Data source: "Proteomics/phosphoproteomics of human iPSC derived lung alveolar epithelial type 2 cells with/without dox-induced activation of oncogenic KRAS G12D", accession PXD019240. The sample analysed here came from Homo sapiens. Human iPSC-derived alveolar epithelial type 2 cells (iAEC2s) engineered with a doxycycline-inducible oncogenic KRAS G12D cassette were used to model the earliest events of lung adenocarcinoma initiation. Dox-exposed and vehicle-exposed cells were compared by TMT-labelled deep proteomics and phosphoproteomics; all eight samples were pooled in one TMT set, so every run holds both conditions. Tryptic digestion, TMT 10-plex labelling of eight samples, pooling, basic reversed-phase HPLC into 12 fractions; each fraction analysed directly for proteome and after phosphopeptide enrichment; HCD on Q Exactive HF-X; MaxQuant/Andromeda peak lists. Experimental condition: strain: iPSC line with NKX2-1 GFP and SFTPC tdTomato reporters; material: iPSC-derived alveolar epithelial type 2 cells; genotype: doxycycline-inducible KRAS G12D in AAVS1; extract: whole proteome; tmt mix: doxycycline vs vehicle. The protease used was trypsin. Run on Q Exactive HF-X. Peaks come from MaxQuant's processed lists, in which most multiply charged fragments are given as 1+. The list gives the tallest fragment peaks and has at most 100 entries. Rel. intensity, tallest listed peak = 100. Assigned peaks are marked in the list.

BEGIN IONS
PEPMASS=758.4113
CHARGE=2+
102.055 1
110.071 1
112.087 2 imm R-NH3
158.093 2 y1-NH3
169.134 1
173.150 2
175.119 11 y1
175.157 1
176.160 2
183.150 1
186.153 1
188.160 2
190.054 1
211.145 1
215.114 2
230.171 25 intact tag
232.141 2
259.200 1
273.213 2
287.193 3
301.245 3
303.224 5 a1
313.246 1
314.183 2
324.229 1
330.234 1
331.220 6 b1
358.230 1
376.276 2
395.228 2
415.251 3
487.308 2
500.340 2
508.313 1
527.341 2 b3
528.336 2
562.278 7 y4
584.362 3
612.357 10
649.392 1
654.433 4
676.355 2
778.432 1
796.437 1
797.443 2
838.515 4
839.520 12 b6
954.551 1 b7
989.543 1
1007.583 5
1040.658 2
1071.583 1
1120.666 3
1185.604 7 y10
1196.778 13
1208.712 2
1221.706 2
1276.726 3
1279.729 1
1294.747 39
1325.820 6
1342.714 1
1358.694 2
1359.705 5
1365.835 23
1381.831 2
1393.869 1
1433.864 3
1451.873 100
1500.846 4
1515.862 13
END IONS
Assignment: [TMT6plex]-TPVAQLDC[Carbamidomethyl]LNR - 90%
PTMs: a TMT 6/10/11-plex tag on the N-terminus and carbamidomethylation on C8
Elemental formula: C61[13C]4H111N18[15N]O20S
Theoretical neutral mass: 1514.8078 Da
Error: +0.2 ppm
Bonds covered: 5 of 10
Source protein: Transducin-like enhancer protein 2 (TLE2, Q04725)